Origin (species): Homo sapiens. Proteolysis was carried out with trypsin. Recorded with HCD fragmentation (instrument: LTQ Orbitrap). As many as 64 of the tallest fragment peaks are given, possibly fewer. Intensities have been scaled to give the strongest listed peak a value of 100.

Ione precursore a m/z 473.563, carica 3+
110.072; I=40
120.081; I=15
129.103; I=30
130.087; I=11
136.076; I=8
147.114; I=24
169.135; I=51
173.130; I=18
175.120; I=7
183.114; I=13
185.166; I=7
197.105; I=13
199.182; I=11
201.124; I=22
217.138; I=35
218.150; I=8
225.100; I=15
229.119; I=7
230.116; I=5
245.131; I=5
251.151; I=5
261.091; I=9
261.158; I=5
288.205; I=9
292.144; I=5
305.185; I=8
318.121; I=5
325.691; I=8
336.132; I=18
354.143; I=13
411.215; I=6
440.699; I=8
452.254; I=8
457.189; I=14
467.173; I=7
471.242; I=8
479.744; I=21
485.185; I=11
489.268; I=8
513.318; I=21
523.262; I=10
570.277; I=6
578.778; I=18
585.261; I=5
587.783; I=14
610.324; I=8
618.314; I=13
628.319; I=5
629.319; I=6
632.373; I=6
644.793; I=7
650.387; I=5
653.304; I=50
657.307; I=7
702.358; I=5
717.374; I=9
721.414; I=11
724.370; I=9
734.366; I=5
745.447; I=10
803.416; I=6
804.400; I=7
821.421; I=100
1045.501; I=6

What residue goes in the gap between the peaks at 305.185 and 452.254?
Spacing 147.069 -> phenylalanine (F), residue mass 147.068.

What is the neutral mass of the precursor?
1417.667 Da; that is (m/z − 1.00728) times 3.

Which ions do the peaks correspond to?
y1+	147.114
y2+	218.150
y3+	305.185
y4+	452.254
y6+	610.324
y7+	724.370
y8+	821.421
y8++	411.215
y9++	479.744
y10++	523.262
y11++	587.783
y12++	653.304
b2+	245.131
y1-H2O+	129.103
y1-NH3+	130.087
y2-NH3+	201.124
y8-H2O+	803.416
y8-NH3+	804.400
y11-H2O++	578.778
y12-NH3++	644.793
a2+	217.138
int SH-CO	197.105
int SH	225.100
int ME	261.091
int ESH-H2O	336.132
int ESH	354.143
int MESH	485.185
immonium H	110.072
immonium F	120.081

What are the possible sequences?
IMESHPNGTFSAK (99%)

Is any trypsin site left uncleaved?
No missed cleavages.